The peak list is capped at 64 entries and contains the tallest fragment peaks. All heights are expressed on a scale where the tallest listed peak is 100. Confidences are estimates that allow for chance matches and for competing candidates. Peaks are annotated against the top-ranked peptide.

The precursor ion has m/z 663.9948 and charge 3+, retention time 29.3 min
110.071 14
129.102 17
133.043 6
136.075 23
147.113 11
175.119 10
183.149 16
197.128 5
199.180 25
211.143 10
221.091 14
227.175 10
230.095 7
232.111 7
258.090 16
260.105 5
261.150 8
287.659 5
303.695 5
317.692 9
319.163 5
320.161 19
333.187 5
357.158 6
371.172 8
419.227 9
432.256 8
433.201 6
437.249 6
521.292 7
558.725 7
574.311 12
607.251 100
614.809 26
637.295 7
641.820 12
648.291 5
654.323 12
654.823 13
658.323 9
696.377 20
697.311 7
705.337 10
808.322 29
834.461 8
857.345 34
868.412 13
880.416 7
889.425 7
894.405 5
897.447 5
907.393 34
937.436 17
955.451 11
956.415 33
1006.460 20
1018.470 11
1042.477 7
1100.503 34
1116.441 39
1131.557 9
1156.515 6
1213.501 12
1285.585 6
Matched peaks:
- 110.071: imm. H
- 136.075: imm. Y
- 175.119: y1
- 261.150: b4^2+
- 287.659: y4^2+
- 317.692: b5^2+
- 437.249: y3
- 521.292: b4
- 574.311: y4
- 658.323: prec-NH3^3+
- 705.337: y5
- 834.461: b7
- 868.412: y6
- 937.436: y7-H2O
- 955.451: y7
- 1042.477: y8
- 1156.515: y9
- 1285.585: y10
Sequences that fit: {"RHLNLAENSSYMHVYR": "99%"}
Modifications: none; Formula: C86H132N28O25S; Matched intensity: 21%; Bonds covered: 11 of 15; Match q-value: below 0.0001; From protein: Protein kinase C and casein kinase substrate in neurons protein 1 (Pacsin1, Q61644); Taxon: Mus musculus; Observed mass: 1988.963 Da; Order not shown by the fragments: R1-N4, V14-Y15

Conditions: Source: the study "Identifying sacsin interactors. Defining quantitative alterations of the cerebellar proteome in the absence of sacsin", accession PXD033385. Species listed for the study: Homo sapiens and Mus musculus. The study asks what sacsin, the protein lost in the neurodegenerative ataxia ARSACS, does in neurons. Endogenous sacsin was immunoprecipitated from SH-SY5Y cells differentiated into neurons, with SACS knockout cells as the negative control, to find its interactors. Label-free proteomics compared cerebella of 5-month-old Sacs knockout and wild-type mice (3 each, each injected twice). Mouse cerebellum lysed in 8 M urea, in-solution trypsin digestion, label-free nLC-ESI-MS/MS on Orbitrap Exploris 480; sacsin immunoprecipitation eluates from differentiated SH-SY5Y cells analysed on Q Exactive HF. Sample conditions: strain: C57BL/6; material: cerebellum; genotype: wild type; extract: whole tissue lysate (8 M urea); method: Orbitrap Exploris 480. Peptides were produced with trypsin as the protease. Which fragmentation method? HCD.